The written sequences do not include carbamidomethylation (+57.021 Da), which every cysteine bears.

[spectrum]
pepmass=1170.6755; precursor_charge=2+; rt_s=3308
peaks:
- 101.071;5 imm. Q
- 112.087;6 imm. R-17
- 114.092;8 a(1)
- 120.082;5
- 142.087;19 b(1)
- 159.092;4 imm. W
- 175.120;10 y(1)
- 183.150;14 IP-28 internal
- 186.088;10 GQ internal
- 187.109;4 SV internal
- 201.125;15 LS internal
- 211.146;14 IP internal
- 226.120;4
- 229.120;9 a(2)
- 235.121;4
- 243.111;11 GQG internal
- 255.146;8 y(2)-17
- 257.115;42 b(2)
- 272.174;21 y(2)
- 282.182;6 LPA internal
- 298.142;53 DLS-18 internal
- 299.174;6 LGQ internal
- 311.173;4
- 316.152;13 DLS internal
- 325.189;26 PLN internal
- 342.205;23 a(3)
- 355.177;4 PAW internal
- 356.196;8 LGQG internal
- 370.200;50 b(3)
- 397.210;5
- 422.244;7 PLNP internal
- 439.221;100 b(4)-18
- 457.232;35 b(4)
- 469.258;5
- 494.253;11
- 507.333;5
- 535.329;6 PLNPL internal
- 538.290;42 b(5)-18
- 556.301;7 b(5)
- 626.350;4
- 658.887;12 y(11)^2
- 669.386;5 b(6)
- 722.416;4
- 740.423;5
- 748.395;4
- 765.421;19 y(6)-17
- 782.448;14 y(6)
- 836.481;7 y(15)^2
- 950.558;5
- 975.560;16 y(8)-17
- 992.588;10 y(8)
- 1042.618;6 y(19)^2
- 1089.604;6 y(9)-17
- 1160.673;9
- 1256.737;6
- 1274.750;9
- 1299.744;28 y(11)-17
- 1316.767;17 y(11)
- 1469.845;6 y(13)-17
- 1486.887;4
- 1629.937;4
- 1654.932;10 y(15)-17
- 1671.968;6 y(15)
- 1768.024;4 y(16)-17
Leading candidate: (+42.01)-VDLSVLGQGIPLNPLPAWRPR
How sure: 0.99
Modified residues: acetylation on the N-terminus
Protein: urocanate hydratase (CSKR_102215, A0A419PFN1)
Position in protein: 2-22
Taxon: Clonorchis sinensis
Neutral mass: 2339.336 Da

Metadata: Species listed for the study: Rattus norvegicus and Clonorchis sinensis. Proteins in urea lysis buffer were acetone precipitated, reduced, alkylated and trypsin digested, then desalted on Strata X SPE. NanoLC (EASY-nLC 1000, C18) coupled to an LTQ Orbitrap Elite, data-dependent top-20 HCD. The enzyme used for digestion was trypsin. MS/MS acquired on LTQ Orbitrap Elite.